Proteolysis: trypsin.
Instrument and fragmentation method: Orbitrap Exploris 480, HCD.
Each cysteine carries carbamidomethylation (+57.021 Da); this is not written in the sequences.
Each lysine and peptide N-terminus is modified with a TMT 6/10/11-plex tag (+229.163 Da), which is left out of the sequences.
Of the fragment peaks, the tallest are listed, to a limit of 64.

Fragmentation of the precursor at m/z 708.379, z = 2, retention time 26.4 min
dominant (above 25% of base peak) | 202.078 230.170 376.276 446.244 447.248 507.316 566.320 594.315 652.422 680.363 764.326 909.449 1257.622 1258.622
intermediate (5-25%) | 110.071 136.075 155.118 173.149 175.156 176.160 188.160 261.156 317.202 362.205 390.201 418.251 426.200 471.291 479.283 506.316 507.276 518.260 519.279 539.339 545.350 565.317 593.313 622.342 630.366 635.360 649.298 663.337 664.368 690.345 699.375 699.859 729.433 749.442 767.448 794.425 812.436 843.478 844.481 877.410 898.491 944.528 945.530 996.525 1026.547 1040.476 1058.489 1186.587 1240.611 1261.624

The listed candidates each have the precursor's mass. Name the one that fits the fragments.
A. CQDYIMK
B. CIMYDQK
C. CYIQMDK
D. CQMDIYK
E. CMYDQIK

D. Matched b and y ion counts: 8 for A, 4 for B, 5 for C, 12 for D and 4 for E.

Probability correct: 90%
What each peak is:
230.170 → cleaved tag
764.326 → b4
376.276 → y1
652.422 → y3
877.410 → b5
539.339 → y2
390.201 → b1
1040.476 → b6
518.260 → b2
767.448 → y4
1026.547 → y6
898.491 → y5
699.375 → precursor-H2O²⁺
649.298 → b3
699.859 → precursor-NH3²⁺
749.442 → y4-H2O
362.205 → a1
136.075 → immonium Y